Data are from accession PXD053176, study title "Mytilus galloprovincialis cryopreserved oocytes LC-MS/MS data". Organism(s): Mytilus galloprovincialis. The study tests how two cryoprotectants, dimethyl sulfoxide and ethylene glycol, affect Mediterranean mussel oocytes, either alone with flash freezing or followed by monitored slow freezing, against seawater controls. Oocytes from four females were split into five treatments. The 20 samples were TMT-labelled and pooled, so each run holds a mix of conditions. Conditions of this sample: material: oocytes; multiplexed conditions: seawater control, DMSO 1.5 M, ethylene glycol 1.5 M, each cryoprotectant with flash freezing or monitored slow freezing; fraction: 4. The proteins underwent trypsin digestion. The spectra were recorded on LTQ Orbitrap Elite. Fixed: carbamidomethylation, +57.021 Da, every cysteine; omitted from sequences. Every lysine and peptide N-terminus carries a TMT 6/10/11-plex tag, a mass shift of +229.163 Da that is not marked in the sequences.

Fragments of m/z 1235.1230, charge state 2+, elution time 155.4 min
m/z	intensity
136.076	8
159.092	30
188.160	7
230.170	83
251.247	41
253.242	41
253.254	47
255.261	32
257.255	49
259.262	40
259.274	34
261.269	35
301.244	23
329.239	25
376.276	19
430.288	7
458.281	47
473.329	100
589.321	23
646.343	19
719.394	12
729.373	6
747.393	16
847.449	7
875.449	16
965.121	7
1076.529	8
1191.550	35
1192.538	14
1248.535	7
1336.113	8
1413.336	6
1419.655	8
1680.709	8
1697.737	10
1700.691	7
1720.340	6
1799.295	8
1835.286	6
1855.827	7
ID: VEMGTQNSDIDYDWIPK
Estimated probability: 0.99
Molecular formula: C104[13C]8H171N23[15N]2O35S
Calculated monoisotopic mass: 2468.2299 Da
Cleavages seen: 11 of 16
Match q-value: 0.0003
Source protein: Translocon-associated protein subunit alpha (MGAL_10B037902, A0A8B6FPZ2)
Location: 250-266
Protein's organism: Mytilus galloprovincialis
Fragment matches: 136.076 is Y immonium; 159.092 is W immonium; 230.170 is cleaved tag; 301.244 is a1; 329.239 is b1; 376.276 is y1; 430.288 is a2; 458.281 is b2; 473.329 is y2; 589.321 is b3; 646.343 is b4; 719.394 is a5; 747.393 is b5; 847.449 is a6; 875.449 is b6; 1076.529 is b8; 1191.550 is b9; 1419.655 is b11